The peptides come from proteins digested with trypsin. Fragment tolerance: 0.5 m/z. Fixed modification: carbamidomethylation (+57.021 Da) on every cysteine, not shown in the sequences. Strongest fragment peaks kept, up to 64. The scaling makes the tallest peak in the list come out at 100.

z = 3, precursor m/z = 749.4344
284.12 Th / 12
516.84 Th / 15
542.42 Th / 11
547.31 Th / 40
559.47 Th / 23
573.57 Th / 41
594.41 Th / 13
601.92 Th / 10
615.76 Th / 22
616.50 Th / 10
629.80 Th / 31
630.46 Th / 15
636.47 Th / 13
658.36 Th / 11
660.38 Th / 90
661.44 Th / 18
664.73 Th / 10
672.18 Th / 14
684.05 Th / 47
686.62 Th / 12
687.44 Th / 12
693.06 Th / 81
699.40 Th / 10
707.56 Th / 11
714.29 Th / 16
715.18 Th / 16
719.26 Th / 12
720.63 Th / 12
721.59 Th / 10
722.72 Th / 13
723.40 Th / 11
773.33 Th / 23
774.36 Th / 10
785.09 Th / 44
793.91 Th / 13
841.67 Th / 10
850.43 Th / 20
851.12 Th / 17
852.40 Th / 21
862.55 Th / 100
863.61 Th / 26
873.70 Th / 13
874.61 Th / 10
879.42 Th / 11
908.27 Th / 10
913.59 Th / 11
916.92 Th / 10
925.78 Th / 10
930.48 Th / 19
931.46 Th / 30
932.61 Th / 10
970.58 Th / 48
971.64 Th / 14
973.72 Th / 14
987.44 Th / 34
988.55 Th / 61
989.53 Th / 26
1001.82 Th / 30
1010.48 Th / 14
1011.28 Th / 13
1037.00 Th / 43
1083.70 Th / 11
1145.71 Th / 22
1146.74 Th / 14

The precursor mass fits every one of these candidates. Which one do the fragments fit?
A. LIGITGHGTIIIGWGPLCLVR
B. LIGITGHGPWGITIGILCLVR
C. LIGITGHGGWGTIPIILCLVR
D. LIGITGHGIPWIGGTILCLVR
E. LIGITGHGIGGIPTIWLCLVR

D, peptide LIGITGHGIPWIGGTILCLVR. Totals of matched b and y ions: 12 for A, 14 for B, 13 for C, 21 for D and 14 for E.

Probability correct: 0.99
Assigned peaks:
ion	m/z
b3+	284.12
y4+	547.31
b11++	573.57
b12++	629.80
b13++	658.36
y5+	660.38
y5+ M+1	661.44
y12-H2O++	684.05
y12++	693.06
y6+	773.33
y6+ M+1	774.36
b16-H2O++	785.09
b16++	793.91
b17-H2O++	841.67
b17++	850.43
b9+	862.55
b9+ M+1	863.61
y17++	925.78
b18++	930.48
y8+	931.46
y8+ M+1	932.61
y9-H2O+	970.58
y9-H2O+ M+1	971.64
b19++	987.44
y9+	988.55
y9+ M+1	989.53
y19++	1010.48
b20++	1037.00
b11+	1145.71
b11+ M+1	1146.74